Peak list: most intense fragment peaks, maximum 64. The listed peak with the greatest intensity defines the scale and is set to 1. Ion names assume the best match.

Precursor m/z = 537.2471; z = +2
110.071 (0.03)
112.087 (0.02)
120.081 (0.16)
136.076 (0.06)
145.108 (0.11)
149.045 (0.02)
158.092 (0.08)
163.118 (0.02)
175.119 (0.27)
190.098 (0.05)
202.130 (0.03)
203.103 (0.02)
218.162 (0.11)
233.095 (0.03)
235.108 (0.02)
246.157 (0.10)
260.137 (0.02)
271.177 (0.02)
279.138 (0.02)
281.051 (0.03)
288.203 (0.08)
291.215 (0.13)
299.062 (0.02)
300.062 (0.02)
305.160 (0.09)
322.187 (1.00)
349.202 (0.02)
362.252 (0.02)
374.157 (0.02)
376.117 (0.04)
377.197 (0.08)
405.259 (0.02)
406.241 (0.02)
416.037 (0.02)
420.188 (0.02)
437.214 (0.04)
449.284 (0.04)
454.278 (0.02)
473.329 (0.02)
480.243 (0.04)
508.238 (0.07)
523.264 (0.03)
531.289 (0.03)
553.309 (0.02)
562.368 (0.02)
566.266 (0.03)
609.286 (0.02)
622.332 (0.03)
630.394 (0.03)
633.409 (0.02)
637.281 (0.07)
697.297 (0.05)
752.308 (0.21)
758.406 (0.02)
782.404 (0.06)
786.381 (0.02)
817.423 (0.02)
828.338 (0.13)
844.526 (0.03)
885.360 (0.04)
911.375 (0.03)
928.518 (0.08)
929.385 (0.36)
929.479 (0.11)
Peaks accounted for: y1 +R at 175.119 | y2 +F at 322.187 | y3 +D at 437.214 | y5 +ME at 697.297 | y6 +M at 828.338 | b1 +(+144.10)-T at 246.157 | b2 +M at 377.197 | b3 +M at 508.238 | b4 +E at 637.281 | b5 +D at 752.308 | y1-NH3 at 158.092 | y2-NH3 at 305.160 | y3-NH3 at 420.188 | a1 at 218.162 | a2 at 349.202 | a3 at 480.243 | a4 at 609.286 | int(MED) at 376.117 | immonium R-NH3 at 112.087 | immonium F at 120.081 | cleaved tag at 145.108
Sequence: (+144.10)-TMMEDFR - 99%
Monoisotopic mass: 1072.4803 Da; Precursor error: -0.6 ppm; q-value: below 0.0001; Source protein: Eukaryotic translation initiation factor 3 subunit B (Eif3b, Q8JZQ9); Protein's organism: Mus musculus

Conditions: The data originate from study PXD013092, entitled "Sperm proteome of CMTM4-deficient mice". Taxonomy: Mus musculus. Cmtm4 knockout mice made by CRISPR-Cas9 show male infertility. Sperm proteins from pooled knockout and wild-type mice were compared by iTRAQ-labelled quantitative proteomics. Experimental condition: material: sperm; itraq mix: Cmtm4 knockout and wild type. The digest was prepared with trypsin. The experiment used Q Exactive as its mass spectrometer.